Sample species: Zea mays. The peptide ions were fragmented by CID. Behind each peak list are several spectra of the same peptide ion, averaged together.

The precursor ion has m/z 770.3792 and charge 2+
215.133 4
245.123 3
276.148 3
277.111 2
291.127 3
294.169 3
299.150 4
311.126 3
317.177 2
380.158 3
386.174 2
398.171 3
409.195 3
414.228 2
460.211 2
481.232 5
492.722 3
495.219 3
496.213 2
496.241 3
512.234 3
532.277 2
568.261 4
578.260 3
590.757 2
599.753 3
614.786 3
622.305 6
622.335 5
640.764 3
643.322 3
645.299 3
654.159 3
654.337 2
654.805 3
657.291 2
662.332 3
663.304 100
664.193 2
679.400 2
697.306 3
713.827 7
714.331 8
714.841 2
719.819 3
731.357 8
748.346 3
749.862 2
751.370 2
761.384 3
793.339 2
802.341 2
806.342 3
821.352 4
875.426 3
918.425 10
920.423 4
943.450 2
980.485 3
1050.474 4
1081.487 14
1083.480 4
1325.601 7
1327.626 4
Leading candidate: LTPFYSTSHVMEK
Match confidence: 0.99
Runners-up: none found
Elemental formula: C70H106N16O21S | Matched intensity: 59% | Cleavages seen: 8 of 12 | Residues whose order the peaks leave open: S6-S8, H9-M11
Annotation: 215.133 is b2; 245.123 is internal-PF; 276.148 is y2; 294.169 is b3-H2O; 380.158 is internal-FYS-H2O; 398.171 is internal-FYS; 495.219 is internal-PFYS; 614.786 is y10^2+; 622.335 is b5; 643.322 is y5; 654.805 is y11-NH3^2+; 663.304 is y11^2+; 697.306 is b12^2+; 713.827 is y12^2+; 714.331 is y12^2+ iso1; 714.841 is y12^2+ iso2; 761.384 is precursor-H2O^2+; 918.425 is y8; 1081.487 is y9; 1325.601 is y11